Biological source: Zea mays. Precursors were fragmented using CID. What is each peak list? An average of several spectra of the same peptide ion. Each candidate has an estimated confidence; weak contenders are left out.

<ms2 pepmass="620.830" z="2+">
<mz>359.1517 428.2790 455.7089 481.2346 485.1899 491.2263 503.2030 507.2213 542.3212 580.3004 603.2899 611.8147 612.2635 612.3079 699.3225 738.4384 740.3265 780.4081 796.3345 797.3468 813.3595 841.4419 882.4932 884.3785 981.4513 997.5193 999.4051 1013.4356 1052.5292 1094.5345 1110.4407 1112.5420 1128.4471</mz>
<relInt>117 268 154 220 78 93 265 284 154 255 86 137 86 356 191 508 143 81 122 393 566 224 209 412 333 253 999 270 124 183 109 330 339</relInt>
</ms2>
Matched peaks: 813.36: b8, 738.44: y7, 612.31: precursor-NH3^2, 981.45: b10, 1112.54: y11, 428.28: y4, 503.20: b5, 997.52: y10, 882.49: y9, 699.32: b7, 1094.53: b11, 542.32: y5, 455.71: b9^2, 611.81: precursor-H2O^2, 796.33: b8-NH3, 359.15: b3, 491.23: b10^2, 485.19: b5-H2O
Shortlist:
1) KDDGSPVNPAIK: near certain, 99%
Elemental formula: C53H89N15O19 | Cleavages seen: 9 of 11 | Order not fixed by the main ion series: G4-S5, P6-V7